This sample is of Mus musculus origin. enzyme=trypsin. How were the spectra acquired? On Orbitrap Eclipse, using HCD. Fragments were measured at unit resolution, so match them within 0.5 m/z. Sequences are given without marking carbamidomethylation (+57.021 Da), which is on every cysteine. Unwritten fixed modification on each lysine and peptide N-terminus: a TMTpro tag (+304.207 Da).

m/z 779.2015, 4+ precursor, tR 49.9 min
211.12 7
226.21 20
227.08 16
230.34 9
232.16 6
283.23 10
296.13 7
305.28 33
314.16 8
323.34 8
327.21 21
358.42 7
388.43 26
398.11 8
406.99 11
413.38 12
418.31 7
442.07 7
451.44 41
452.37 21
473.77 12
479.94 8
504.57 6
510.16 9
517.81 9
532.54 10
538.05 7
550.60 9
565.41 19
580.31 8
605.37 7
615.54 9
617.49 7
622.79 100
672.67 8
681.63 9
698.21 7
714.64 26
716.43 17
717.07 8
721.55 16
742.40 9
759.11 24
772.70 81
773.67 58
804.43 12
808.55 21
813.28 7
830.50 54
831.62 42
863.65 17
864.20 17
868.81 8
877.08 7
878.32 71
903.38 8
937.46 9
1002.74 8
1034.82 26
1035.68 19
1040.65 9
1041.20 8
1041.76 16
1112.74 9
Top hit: FYTNPIAKPIPQTPESVGNK - 99%
Modified residues: only the fixed ones; Chemical formula: C125[13C]21H232N28[15N]6O39; Cleavages seen: 9 of 19; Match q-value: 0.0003; Protein: Nuclear pore complex protein Nup98-Nup96 (Nup98, Q6PFD9)
Identified fragments: 226.21: y(1)++; 283.23: y(2)++; 451.44: y(1); 565.41: y(2); 605.37: y(3)-NH3; 615.54: b(2); 716.43: b(3); 721.55: y(4); 772.70: b(8)++; 808.55: y(5); 830.50: b(4); 868.81: b(10)-H2O++; 937.46: y(6); 1040.65: b(6) or b(13)++